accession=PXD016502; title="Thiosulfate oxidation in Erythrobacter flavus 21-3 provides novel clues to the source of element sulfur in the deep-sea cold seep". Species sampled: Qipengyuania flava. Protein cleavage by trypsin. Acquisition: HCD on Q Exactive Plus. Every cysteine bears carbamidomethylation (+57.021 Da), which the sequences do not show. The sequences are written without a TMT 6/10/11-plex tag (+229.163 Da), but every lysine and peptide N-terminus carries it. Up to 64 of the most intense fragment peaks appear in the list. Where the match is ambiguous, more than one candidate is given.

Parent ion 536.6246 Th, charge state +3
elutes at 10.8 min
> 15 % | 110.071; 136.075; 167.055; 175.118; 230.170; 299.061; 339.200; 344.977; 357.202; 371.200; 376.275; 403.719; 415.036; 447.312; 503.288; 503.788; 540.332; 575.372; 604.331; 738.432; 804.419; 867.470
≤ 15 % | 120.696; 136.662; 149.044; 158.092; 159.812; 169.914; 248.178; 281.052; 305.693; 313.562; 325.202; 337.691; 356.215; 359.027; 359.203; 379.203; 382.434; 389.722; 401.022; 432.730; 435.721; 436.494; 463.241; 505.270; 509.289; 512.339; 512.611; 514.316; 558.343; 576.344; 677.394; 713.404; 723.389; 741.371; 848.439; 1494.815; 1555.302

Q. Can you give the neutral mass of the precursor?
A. Mass (neutral) 1606.852 Da, computed as (m/z − 1.00728) × 3.

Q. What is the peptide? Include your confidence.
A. M[Oxidation]NIHEYQAK
Reliability: almost certain
Close rivals: none in contention

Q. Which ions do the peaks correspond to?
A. [(110.071, "imm(H)"), (136.075, "imm(Y)"), (230.170, "tag ion"), (371.200, "b4++"), (376.275, "y1"), (435.721, "b5++"), (447.312, "y2"), (540.332, "b3-CH4SO"), (558.343, "y3-NH3"), (575.372, "y3"), (576.344, "a3"), (604.331, "b3"), (677.394, "b4-CH4SO"), (738.432, "y4"), (867.470, "y5")]

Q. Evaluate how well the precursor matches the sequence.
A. The mass error is -1.5 ppm, as the calculated m/z is 536.6254.

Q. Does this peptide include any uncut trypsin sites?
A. Missed sites: 0.

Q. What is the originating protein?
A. Succinate--CoA ligase [ADP-forming] subunit beta (sucC, A0A5P6NEW7), residues 20 to 28.

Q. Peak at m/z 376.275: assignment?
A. The signal at m/z 376.275 is annotated y1: the last residue (K), charge 1+.